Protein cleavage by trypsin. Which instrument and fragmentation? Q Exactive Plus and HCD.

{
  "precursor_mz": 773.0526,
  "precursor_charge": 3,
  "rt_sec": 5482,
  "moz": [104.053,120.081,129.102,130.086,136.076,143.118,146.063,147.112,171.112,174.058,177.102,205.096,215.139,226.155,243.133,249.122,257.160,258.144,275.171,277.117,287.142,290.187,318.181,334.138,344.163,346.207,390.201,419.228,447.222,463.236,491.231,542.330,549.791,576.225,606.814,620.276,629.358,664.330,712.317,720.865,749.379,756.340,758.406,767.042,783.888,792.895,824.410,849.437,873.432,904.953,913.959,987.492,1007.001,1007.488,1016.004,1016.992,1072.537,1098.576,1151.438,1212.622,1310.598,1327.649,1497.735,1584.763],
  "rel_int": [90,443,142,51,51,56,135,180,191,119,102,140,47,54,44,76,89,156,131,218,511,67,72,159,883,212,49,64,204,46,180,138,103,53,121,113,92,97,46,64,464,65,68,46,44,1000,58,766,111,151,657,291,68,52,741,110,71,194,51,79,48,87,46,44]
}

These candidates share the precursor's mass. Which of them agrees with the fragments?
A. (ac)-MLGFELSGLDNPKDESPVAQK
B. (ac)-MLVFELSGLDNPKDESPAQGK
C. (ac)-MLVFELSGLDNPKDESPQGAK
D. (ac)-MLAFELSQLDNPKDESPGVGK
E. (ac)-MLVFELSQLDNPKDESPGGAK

(ac)-MLGFELSGLDNPKDESPVAQK (A).

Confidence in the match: very high, 99%
Fragment assignments:
y15++ 792.895
b3+ 344.163
y16++ 849.437
y19++ 1016.004
y17++ 913.959
b2+ 287.142
y14++ 749.379
imm. F 120.081
y18++ 987.492
internal FE 277.117
y3+ 346.207
internal LGFE 447.222
y10+ 1098.576
internal LG 171.112
y1+ 147.112
b4+ 491.231
internal GFE 334.138
y2-NH3+ 258.144
y17-H2O++ 904.953
y1-H2O+ 129.102
internal GF 205.096
y5+ 542.330
a1+ 146.063
y2+ 275.171
y11++ 606.814
b1+ 174.058
b5+ 620.276
y8+ 873.432
y10++ 549.791
internal GF-CO 177.102
y12++ 664.330
y6+ 629.358
imm. M 104.053
y2-H2O+ 257.160
y12+ 1327.649
y11+ 1212.622
internal FE-CO 249.122
internal LGF 318.181
y20++ 1072.537
y7+ 758.406
y19-H2O++ 1007.001
y13++ 720.865
internal LG-CO 143.118
internal PK 226.155
y19-NH3++ 1007.488
y1-NH3+ 130.086
internal FEL 390.201
internal EL-CO 215.139
a4+ 463.236
prec-H2O+++ 767.042
internal EL 243.133
y15-H2O++ 783.888